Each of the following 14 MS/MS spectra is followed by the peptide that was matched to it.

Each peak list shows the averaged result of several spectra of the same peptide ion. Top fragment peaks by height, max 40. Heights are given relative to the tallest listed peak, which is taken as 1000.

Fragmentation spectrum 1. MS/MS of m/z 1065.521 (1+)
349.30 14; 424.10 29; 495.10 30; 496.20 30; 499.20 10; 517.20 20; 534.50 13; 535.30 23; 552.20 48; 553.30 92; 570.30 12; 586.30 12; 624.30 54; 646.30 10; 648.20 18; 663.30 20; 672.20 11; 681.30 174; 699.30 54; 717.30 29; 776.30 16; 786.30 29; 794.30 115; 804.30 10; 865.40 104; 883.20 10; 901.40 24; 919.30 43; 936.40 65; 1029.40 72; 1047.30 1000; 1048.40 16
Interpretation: EAALGAGFSDK
Confidence in the match: very strong
Chemical formula: C46H72N12O17
Monoisotopic mass: 1064.5138 Da
Explained intensity: 82%
Annotated peaks:
b5-H2O	424.10
b7-H2O	552.20
y5	553.30
y6	624.30
y7	681.30
b8-H2O	699.30
b8	717.30
b9-H2O	786.30
y8	794.30
y9	865.40
b10-H2O	901.40
y10	936.40
parent-H2O	1047.30

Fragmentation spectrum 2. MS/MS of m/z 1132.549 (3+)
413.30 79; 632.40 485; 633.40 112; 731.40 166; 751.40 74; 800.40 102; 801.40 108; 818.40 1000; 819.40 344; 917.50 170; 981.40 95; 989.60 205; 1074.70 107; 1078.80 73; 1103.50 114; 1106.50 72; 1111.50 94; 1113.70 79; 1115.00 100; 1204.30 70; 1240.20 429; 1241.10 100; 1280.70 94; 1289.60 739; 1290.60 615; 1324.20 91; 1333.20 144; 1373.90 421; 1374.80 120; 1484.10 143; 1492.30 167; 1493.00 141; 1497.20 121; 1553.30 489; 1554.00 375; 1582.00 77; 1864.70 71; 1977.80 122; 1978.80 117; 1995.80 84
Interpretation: GLLEPQIDDPDSNLEEVIDEADAVSVNNLGSK
Confidence in the match: strong
Chemical formula: C143H231N37O58
Monoisotopic mass: 3394.6264 Da
Explained intensity: 74%
Annotated peaks:
b4	413.30
y6	632.40
y6 M+1	633.40
y7	731.40
b7	751.40
y8-H2O	800.40
y8-NH3	801.40
y8	818.40
y8 M+1	819.40
y9	917.50
b9	981.40
b18^2	989.60
y11	1103.50
b20^2	1111.50
b22^2	1204.30
b23^2	1240.20
b24-H2O^2 or b12	1280.70
b24^2	1289.60
b25-H2O^2	1324.20
b25^2	1333.20
b26-H2O^2	1373.90
y28^2	1492.30
b29^2	1553.30
b30^2	1582.00
b17	1864.70
b18	1977.80
b18 M+1	1978.80

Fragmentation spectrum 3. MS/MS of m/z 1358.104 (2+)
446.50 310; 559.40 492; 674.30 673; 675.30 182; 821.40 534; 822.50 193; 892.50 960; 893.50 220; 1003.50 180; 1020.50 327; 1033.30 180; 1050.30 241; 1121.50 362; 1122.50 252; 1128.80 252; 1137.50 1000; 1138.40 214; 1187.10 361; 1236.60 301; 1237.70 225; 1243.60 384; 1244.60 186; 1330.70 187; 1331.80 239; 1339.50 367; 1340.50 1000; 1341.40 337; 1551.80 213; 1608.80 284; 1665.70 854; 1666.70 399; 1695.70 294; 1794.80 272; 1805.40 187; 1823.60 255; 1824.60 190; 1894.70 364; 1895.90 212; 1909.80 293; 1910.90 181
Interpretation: DNIVSYNDEGGGEEDTQAFDIGTLR
Confidence in the match: very strong
Chemical formula: C113H171N31O47
Monoisotopic mass: 2714.1944 Da
Explained intensity: 74%
Annotated peaks:
y5	559.40
y6	674.30
y7	821.40
y7 M+1	822.50
y8	892.50
y8 M+1	893.50
y9-NH3 or y19-H2O^2	1003.50
y9	1020.50
b9-NH3	1033.30
b9	1050.30
y10	1121.50
y10 M+1	1122.50
y21^2	1137.50
y22^2	1187.10
y11	1236.60
y11 M+1	1237.70
y23^2	1243.60
y14	1551.80
y15	1608.80
y16	1665.70
y16 M+1	1666.70
b16	1695.70
y17	1794.80
b17	1823.60
b17 M+1	1824.60
b18	1894.70
y18	1909.80
y18 M+1	1910.90

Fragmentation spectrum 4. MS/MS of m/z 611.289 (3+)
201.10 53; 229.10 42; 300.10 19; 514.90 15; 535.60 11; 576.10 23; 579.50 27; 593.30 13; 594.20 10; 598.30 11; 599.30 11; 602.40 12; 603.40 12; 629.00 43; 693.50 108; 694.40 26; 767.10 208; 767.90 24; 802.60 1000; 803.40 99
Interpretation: DIAFEVEDC[Carbamidomethyl]EHIVQK
Confidence in the match: strong
Chemical formula: C79H122N20O28S
Monoisotopic mass: 1830.8458 Da
Explained intensity: 85%
Annotated peaks:
a2	201.10
b2	229.10
b5	576.10
y9^2	579.50
y10^2	629.00
y11^2	693.50
y12^2	767.10
y13^2	802.60

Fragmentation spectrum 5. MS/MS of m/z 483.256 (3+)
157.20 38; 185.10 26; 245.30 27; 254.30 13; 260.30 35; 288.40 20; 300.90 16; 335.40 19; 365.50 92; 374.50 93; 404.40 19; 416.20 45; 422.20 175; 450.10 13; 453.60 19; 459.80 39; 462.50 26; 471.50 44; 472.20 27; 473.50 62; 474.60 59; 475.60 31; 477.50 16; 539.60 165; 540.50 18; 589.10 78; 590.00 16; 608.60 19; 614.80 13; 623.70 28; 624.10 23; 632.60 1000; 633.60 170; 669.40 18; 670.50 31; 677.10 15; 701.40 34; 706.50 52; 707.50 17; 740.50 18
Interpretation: AISVSKDEEWKR
Confidence in the match: very strong
Chemical formula: C63H102N18O21
Monoisotopic mass: 1446.7467 Da
Explained intensity: 61%
Annotated peaks:
b2	185.10
y3^2	245.30
y5^2	374.50
y10^3	422.20
y11^3	459.80
y8^2	539.60
y9^2	589.10
y10^2	632.60
b7	701.40

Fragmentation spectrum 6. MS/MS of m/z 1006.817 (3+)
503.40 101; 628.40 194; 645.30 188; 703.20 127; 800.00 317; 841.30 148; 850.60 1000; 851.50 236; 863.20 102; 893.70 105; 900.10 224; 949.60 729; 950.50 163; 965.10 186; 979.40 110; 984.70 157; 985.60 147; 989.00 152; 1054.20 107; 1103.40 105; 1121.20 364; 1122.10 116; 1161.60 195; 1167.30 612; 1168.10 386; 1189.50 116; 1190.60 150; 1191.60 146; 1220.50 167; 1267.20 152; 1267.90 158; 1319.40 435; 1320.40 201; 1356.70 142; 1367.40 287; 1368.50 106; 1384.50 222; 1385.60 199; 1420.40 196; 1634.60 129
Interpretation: DFEQEC[Carbamidomethyl]GVGVVVTPEQIEEAVEATINR
Confidence in the match: strong
Chemical formula: C128H204N34O48S
Monoisotopic mass: 3017.4288 Da
Explained intensity: 48%
Annotated peaks:
y6	703.20
y14^2	800.00
y15-H2O^2	841.30
y15^2	850.60
y16^2	900.10
y17^2	949.60
b8	965.10
b10	1121.20
b10 M+1	1122.10
b11	1220.50
b12	1319.40
b12 M+1	1320.40
b25-H2O^2	1356.70
b13	1420.40

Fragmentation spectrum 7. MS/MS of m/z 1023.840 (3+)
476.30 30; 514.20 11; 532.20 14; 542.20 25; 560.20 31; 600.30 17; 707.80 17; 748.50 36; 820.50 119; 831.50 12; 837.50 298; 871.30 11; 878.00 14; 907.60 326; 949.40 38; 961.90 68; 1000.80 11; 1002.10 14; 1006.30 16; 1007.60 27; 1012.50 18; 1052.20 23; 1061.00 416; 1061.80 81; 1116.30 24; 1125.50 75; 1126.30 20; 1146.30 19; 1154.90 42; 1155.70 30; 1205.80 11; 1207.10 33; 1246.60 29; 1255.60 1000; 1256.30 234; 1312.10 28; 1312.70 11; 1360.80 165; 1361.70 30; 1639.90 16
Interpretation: EGYPLPYEPPATDGSPGPPPVPAPGPGSGRR
Confidence in the match: strong
Chemical formula: C138H205N37O43
Monoisotopic mass: 3068.4992 Da
Explained intensity: 76%
Annotated peaks:
y10^2	476.30
b5-H2O	542.20
b5	560.20
y16^2	748.50
y18^2 or b7	820.50
y9-NH3 or y26^3	837.50
y28^3	907.60
b8	949.40
y23-H2O^2	1052.20
y23^2	1061.00
y25^2	1207.10
y26-H2O^2	1246.60
y26^2	1255.60
y27^2	1312.10
y28^2	1360.80
y18	1639.90

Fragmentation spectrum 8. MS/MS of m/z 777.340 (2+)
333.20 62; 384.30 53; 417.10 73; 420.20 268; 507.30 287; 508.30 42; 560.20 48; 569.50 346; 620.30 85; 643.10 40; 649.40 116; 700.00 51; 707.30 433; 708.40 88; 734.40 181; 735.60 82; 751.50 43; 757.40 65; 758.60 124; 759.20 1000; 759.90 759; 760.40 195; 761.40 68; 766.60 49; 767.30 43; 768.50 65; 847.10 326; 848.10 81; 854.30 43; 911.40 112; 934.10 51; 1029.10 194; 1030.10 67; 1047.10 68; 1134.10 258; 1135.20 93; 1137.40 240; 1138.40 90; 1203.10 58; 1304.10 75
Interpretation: C[Pyro-carbamidomethyl]LC[Carbamidomethyl]PEGFSLSSTGR
Confidence in the match: very strong
Monoisotopic mass: 1552.6650 Da
Explained intensity: 46%
Annotated peaks:
y3	333.20
b3	417.10
y4	420.20
y5	507.30
y5 M+1	508.30
y11-H2O^2	560.20
y11^2	569.50
y6	620.30
b5	643.10
y12^2	649.40
b6	700.00
y7	707.30
y7 M+1	708.40
parent-H2O^2	768.50
b7	847.10
b7 M+1	848.10
y8	854.30
y9	911.40
b8	934.10
y11	1137.40
y11 M+1	1138.40

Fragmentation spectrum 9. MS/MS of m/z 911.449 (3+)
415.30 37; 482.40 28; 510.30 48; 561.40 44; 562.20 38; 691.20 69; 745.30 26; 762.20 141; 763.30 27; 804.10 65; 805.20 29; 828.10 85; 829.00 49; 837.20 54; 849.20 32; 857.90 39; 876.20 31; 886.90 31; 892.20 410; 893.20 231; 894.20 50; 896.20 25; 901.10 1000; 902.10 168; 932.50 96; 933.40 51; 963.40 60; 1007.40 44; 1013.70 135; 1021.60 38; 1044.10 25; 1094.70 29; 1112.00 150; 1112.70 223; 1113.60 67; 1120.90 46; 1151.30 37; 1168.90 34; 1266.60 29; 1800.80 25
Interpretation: APLDIPIPDPPPKDDEMETEQEKK
Confidence in the match: strong
Chemical formula: C119H190N28O43S
Monoisotopic mass: 2731.3262 Da
Explained intensity: 46%
Annotated peaks:
b5	510.30
y11^2	691.20
y6-NH3	745.30
y6	762.20
y6 M+1	763.30
y13^2	804.10
y15^2	901.10
b9	932.50
b9 M+1	933.40
y19^2	1112.00
y20^2	1168.90
y10	1266.60
y15	1800.80

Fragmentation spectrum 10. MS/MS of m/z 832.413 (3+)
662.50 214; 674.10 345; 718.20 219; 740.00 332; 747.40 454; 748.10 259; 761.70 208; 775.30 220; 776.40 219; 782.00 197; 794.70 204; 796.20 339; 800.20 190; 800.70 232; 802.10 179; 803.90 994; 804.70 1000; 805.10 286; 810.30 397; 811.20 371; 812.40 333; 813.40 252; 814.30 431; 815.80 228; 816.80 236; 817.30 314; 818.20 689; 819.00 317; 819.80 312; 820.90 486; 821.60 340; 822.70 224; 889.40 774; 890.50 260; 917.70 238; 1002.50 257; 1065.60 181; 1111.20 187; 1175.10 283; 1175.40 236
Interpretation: DYPRPIM[Oxidation]PNM[Oxidation]VFIGGINC[Carbamidomethyl]LQK
Confidence in the match: strong
Chemical formula: C110H175N29O31S3
Monoisotopic mass: 2494.2171 Da
Explained intensity: 35%
Annotated peaks:
y5	662.50
b11^2	674.10
y19^3	740.00
b12^2	747.40
y6	775.30
y14^2 or b13^2	803.90
y7-H2O	814.30
y8 or b7	889.40
b16^2	917.70
y9	1002.50
b19^2	1111.20
b20^2	1175.10

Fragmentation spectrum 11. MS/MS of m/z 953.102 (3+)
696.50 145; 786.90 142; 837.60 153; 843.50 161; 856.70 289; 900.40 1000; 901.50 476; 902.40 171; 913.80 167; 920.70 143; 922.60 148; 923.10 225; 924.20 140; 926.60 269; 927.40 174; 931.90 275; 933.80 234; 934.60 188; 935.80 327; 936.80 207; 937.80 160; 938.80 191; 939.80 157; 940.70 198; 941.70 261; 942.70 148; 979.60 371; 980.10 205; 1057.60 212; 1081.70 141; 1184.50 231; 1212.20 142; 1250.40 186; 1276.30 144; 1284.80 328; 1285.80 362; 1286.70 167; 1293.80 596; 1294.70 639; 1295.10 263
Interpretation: FGDIHIYEFYASTEGNIGFM[Oxidation]NYPR
Confidence in the match: strong
Chemical formula: C132H181N31O39S
Monoisotopic mass: 2856.2854 Da
Explained intensity: 46%
Annotated peaks:
y5	696.50
y14^2	786.90
b14^2	837.60
y6	843.50
y7	900.40
y7 M+1	901.50
b16^2	923.10
b17^2	979.60
b19^2	1081.70
y10	1184.50
b21^2	1212.20
b22-H2O^2	1284.80
b10	1285.80
b10 M+1	1286.70
b22^2	1293.80

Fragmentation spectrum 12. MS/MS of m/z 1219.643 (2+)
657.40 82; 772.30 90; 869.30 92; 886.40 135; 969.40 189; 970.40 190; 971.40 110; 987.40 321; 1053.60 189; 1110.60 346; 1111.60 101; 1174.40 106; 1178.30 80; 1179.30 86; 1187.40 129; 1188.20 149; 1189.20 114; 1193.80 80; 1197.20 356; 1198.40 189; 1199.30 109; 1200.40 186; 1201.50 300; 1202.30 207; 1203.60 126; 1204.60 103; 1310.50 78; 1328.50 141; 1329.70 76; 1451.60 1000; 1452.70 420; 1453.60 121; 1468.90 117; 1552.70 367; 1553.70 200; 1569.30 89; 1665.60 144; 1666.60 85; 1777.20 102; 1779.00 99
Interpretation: AM[Oxidation]NLDVLLTPMLGPALDLNTPGR
Confidence in the match: strong
Chemical formula: C106H180N28O33S2
Monoisotopic mass: 2437.2709 Da
Explained intensity: 59%
Annotated peaks:
y6	657.40
y7	772.30
b8-NH3	869.30
b8	886.40
b9-H2O	969.40
b9-NH3	970.40
b9-NH3 M+1	971.40
b9	987.40
y10 or y20^2	1053.60
y11	1110.60
y11 M+1	1111.60
b12-H2O	1310.50
b12	1328.50
b12 M+1	1329.70
y14	1451.60
y14 M+1	1452.70
y15	1552.70
y16	1665.60
y16 M+1	1666.60
y17	1779.00

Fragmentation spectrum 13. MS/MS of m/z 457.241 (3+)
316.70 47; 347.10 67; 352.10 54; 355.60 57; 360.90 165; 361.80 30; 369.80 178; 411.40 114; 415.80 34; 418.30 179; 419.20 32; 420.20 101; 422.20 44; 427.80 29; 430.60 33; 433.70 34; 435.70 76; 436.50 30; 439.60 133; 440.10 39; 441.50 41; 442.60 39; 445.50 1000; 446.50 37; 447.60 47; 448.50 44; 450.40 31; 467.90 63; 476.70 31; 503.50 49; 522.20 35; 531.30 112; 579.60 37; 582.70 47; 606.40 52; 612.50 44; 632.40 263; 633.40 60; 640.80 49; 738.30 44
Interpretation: AGAHANSETLASLK
Confidence in the match: strong
Chemical formula: C57H96N18O21
Monoisotopic mass: 1368.6997 Da
Explained intensity: 36%
Annotated peaks:
b8-H2O^2	360.90
b8^2	369.80
b9-H2O^2	411.40
y4	418.30
y4 M+1	419.20
b9^2	420.20
b10^2	476.70
b6	522.20
y5	531.30
y6	632.40
y6 M+1	633.40
b8	738.30

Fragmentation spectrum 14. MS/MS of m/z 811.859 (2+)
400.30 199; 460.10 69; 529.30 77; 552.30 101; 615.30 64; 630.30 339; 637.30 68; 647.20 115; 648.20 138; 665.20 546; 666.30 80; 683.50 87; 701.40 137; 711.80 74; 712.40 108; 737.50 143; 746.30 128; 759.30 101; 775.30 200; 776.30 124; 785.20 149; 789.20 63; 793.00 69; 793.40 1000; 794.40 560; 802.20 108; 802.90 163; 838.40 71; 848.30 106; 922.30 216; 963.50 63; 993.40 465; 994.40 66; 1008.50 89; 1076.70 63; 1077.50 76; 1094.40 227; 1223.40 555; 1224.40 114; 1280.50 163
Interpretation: AADKDNC[Carbamidomethyl]FATEGPNL
Confidence in the match: very strong
Chemical formula: C67H103N19O26S
Monoisotopic mass: 1621.7042 Da
Explained intensity: 49%
Annotated peaks:
y4	400.30
y5	529.30
b6	615.30
y6	630.30
y12^2	683.50
y7	701.40
b14^2	746.30
b7	775.30
b7 M+1	776.30
parent-H2O^2	802.90
y8	848.30
b8	922.30
b9	993.40
b9 M+1	994.40
y9	1008.50
b10-NH3	1077.50
b10	1094.40
b11	1223.40
b11 M+1	1224.40
b12	1280.50

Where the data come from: Sample species: Rattus norvegicus. Fragmentation used: CID. Fragments were measured at unit resolution, so match them within 0.5 m/z.